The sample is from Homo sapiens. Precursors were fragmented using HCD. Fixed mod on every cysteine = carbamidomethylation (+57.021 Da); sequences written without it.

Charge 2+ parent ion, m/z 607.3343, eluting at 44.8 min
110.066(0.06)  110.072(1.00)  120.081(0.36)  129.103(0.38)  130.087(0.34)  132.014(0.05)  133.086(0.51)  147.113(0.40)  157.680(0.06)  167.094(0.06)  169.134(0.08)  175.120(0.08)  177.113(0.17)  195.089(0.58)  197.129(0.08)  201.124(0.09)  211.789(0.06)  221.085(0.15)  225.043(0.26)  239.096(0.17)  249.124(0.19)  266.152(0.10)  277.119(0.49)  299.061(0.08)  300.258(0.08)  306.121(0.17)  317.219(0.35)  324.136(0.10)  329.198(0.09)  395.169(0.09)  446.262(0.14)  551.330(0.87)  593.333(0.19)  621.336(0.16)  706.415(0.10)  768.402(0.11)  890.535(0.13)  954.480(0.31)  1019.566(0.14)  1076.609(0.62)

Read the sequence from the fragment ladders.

The precursor, m/z 607.3343 with charge state 2+, has neutral mass 1212.654 Da.

Series: y; read from: C-terminus; start: water plus a proton (19.018):
y1 147.113: +128.095 = K
y3 317.219: +170.106 = a gap, perhaps A + V, or G + L/I
y4 446.262: +129.043 = E
y5 593.333: +147.071 = F
y6 706.415: +113.082 = L/I
y8 890.535: +184.120 = a gap, perhaps A + L/I
y9 1019.566: +129.031 = E
Whole peptide (MH+) minus the last y ion: 194.10 = a gap, perhaps G + H, or P + P

Stepping through the b ions from the N-terminus, beginning from a proton (1.007):
b2 195.089: +194.082 = a gap, perhaps G + H
b3 324.136: +129.047 = E
b4 395.169: +71.033 = A
b6 621.336: +226.167 = perhaps L/I + L/I
b7 768.402: +147.066 = F
b ion 954.480: +186.078 = a gap, perhaps W, or A + D, or E + G
MH+ - H2O - last b ion: 241.17 = a gap, perhaps K + L/I

Joining the ladders at b 395.169 and y 706.415: 113.08 = L/I
Joining the ladders at b 954.480 and y 317.219: 57.03 = G
Joining the ladders at b 954.480 and y 147.113: 113.08 = L/I

Reading, N- to C-terminus: <194.082>EALLFEGLK (unresolved stretches are given as masses). Any L could be I.

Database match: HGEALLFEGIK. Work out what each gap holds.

- HG: calculated 194.080, observed 194.082
Peptide mass: 1212.650 Da (calculated).

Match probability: 99%
Labelled peaks:
110.072,Imm-H
120.081,Imm-F
129.103,y1-H2O
130.087,y1-NH3
147.113,y1
167.094,a2
195.089,b2
249.124,int(FE-CO)
277.119,int(FE)
306.121,b3-H2O
317.219,y3
324.136,b3
395.169,b4
446.262,y4
593.333,y5
621.336,b6
706.415,y6
768.402,b7
890.535,y8
954.480,b9
1019.566,y9
1076.609,y10